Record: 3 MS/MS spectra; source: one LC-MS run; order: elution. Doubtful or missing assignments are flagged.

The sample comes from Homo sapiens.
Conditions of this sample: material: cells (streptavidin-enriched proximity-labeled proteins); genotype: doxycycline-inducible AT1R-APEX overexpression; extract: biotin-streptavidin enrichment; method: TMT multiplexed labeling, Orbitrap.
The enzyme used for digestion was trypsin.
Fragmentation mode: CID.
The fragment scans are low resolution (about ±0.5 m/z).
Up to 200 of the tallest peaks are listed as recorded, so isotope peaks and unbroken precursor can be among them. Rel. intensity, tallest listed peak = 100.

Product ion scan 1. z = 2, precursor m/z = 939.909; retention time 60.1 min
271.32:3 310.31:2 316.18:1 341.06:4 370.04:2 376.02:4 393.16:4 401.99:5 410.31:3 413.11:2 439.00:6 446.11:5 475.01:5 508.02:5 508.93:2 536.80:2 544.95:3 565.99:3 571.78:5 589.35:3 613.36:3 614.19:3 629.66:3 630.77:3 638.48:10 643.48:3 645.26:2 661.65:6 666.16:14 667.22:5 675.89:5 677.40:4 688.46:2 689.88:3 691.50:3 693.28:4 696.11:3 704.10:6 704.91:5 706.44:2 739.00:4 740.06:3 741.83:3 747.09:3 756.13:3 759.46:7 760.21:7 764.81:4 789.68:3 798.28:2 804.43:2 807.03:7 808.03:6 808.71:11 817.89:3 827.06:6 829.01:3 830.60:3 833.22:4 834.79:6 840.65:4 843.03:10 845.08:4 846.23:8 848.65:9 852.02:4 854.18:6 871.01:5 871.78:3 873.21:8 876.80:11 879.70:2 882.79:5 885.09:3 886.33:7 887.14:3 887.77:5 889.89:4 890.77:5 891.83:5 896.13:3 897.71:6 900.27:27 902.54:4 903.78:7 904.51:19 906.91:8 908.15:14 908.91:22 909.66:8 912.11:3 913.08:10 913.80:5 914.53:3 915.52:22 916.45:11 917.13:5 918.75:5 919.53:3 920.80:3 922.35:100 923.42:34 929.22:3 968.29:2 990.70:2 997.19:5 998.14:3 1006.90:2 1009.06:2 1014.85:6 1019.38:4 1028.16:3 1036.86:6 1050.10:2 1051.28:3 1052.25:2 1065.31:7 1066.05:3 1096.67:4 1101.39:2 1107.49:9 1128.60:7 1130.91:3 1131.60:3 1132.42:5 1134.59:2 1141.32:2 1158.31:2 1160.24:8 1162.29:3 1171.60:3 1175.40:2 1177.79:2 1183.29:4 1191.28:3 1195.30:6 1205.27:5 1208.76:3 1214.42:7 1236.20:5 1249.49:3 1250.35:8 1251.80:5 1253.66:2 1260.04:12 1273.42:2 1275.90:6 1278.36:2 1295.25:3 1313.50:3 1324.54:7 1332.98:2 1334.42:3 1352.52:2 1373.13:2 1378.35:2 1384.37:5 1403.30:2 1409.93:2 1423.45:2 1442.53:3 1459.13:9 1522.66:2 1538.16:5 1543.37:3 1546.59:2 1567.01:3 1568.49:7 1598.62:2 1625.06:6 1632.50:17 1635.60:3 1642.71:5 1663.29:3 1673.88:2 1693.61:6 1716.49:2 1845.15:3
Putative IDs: no peptide assigned

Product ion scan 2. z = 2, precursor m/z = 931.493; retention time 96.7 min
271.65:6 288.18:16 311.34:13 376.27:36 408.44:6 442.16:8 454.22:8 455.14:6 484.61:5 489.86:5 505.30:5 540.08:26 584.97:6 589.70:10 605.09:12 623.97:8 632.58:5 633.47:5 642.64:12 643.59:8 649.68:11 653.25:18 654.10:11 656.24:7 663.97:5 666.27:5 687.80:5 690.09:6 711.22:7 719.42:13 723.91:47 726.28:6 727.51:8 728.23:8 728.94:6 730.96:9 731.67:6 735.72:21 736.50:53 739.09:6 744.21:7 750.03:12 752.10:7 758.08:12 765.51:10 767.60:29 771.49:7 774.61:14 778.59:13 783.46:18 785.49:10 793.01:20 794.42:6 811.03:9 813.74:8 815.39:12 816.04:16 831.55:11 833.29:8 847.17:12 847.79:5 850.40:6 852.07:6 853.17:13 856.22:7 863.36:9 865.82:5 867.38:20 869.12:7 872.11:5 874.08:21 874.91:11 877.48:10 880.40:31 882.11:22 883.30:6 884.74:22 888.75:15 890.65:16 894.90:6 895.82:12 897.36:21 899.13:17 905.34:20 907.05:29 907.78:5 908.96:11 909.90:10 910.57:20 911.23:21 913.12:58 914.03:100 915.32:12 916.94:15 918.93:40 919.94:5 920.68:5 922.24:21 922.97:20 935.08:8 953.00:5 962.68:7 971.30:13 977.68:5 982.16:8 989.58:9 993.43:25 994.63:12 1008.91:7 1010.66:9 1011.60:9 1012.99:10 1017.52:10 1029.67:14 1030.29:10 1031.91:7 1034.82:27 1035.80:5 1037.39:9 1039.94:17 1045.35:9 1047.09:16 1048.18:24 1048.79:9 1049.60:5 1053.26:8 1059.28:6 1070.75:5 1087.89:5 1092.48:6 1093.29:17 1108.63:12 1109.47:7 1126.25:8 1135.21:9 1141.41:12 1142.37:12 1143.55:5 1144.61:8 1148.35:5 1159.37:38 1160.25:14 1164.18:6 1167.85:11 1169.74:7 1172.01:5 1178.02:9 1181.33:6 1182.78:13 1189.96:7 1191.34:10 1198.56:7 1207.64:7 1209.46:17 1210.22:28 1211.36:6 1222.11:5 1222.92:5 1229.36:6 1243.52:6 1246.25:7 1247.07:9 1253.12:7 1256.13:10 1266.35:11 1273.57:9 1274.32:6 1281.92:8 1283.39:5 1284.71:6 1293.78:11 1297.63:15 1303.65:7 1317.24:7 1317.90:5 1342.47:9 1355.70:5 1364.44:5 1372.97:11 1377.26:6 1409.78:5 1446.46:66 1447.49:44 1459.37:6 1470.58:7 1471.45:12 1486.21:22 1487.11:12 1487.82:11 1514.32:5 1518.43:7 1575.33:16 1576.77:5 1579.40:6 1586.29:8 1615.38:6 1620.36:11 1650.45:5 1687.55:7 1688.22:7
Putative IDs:
  (+42.01)-AQSSPQLDIQVLHDLR (confidence 90%)
Share of listed intensity explained: 17%
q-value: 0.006
Peak assignments: y2 (288.18), y4 (540.08), y5 (653.25), y7 (880.40), y8 (993.43), y9 (1108.63), y12 (1446.46), y12 2+ (723.91), y14 2+ (811.03), b8 (869.12), b9 (982.16), b11 (1209.46), y7-NH3 (863.36), b10-H2O (1092.48), b10-NH3 (1093.29), a7 (726.28), precursor-H2O 2+ (922.24), y8 M+1 (994.63), y9 M+1 (1109.47), y12 M+1 (1447.49)

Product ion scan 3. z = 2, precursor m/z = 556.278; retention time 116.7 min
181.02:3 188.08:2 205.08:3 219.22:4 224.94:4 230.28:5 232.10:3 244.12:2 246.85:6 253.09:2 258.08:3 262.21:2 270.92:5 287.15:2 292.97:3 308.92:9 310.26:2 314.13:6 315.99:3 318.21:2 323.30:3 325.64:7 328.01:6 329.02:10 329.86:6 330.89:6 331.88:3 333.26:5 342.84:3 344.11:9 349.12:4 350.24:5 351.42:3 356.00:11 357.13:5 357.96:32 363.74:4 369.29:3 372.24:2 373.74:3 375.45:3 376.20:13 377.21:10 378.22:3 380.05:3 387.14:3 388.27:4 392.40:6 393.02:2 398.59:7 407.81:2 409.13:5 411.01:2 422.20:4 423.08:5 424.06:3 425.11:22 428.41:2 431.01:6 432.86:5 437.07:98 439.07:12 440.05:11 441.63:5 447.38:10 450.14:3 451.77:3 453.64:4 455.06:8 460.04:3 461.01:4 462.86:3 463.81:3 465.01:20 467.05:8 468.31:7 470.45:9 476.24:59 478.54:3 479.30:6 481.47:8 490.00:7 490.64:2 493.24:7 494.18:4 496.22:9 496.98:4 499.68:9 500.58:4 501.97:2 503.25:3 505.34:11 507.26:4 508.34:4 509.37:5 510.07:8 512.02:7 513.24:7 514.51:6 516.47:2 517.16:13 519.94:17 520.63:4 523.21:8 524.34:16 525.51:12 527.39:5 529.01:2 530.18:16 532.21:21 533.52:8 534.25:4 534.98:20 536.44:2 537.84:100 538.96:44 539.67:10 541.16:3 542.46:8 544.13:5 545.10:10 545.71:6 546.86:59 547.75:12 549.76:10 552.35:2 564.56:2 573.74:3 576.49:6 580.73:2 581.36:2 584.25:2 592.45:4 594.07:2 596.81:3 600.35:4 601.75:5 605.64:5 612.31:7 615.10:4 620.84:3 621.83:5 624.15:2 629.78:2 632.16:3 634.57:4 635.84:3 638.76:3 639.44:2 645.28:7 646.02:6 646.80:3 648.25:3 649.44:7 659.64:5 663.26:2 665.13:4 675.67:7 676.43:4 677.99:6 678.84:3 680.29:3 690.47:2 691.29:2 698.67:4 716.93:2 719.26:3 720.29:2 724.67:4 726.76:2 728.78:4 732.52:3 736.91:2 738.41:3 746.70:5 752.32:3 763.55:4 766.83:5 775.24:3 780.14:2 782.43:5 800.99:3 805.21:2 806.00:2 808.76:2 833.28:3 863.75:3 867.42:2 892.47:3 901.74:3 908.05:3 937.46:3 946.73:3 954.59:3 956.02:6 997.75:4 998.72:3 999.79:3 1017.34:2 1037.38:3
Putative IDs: unknown